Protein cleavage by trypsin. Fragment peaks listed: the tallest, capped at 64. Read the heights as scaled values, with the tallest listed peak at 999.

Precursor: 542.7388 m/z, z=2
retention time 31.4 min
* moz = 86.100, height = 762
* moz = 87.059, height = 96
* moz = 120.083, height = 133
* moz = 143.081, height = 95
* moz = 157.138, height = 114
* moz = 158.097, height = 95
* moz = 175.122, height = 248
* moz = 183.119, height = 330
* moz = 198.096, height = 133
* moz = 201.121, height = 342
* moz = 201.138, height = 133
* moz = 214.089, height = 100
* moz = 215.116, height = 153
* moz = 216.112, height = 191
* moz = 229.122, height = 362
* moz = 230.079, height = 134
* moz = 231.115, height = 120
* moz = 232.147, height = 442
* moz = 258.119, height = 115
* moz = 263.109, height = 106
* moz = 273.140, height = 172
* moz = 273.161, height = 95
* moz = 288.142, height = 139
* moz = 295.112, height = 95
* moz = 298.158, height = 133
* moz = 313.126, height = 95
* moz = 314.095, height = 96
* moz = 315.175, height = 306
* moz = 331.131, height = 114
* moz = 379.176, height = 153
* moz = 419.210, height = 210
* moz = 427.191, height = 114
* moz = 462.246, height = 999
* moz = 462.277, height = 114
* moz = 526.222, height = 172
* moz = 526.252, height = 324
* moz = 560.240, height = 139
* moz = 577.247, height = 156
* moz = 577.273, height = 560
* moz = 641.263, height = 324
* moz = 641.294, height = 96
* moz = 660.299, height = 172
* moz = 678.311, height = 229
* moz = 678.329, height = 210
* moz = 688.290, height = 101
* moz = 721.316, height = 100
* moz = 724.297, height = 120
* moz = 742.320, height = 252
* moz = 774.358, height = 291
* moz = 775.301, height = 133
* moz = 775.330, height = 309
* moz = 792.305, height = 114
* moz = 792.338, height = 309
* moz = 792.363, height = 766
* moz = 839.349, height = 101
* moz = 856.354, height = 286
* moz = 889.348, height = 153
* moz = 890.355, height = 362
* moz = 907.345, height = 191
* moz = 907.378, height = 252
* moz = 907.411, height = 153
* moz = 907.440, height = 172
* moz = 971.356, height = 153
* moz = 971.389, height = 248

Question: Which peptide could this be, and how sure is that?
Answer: LDNTDFM(+15.99)GR
Certainty: 99%
Alternative assignments: none close

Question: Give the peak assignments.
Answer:
m/z 462.246: y4-CH4SO
m/z 792.363: y7-CH4SO
m/z 577.273: y5-CH4SO
m/z 229.122: b2
m/z 201.121: a2
m/z 526.252: y4
m/z 641.263: y5
m/z 315.175: y3-CH4SO
m/z 856.354: y7
m/z 742.320: y6
m/z 175.122: y1
m/z 971.389: y8
m/z 215.116: y2-NH3
m/z 379.176: y3
m/z 120.083: Imm-F
m/z 724.297: y6-H2O
m/z 427.191: b4-NH3
m/z 688.290: b6-H2O
m/z 839.349: y7-NH3

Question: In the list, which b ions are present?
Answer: b2.

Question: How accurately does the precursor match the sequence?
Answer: Theoretical m/z 542.7400; mass error -2.3 ppm.

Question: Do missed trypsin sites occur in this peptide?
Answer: Count: 0.

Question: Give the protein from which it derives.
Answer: RNA-binding protein (EGM89_01780, A0AB74KNA1, Helicobacter pylori), residues 62 to 70 (shared; other genes: 7).